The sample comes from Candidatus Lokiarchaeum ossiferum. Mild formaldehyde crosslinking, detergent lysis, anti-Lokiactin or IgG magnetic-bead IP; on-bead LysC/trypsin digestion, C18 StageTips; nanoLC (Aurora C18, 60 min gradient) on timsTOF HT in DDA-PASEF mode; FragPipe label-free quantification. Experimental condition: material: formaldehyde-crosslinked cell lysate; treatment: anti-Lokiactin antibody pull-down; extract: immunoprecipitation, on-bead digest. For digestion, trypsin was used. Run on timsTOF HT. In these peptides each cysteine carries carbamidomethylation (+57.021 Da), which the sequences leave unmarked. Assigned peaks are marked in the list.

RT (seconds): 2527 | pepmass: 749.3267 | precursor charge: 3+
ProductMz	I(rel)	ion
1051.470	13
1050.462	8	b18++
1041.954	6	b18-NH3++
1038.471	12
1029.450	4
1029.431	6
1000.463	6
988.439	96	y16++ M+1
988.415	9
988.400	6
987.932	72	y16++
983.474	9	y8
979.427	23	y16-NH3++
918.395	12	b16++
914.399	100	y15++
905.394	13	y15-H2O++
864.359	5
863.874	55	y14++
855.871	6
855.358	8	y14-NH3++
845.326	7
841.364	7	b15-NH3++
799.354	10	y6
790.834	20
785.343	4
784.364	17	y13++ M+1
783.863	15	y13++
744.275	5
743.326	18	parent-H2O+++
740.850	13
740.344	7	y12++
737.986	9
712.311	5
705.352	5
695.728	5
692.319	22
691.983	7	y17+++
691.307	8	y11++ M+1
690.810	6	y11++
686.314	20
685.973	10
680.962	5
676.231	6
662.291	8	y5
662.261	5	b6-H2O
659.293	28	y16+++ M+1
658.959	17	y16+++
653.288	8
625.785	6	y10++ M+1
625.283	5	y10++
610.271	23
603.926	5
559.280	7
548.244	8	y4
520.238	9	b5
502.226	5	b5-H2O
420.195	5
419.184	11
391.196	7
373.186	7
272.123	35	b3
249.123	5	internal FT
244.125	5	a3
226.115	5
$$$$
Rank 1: GDVFTCSVMHEALHNHYTQ (almost certain)
Matched intensity: 69%
Backbone bonds with an ion: 14 of 18
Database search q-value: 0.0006
Cleavage: one end was not made by the enzyme
Order not fixed by the main ion series: G1-D2, H10-E11, A12-L13, Y17-T18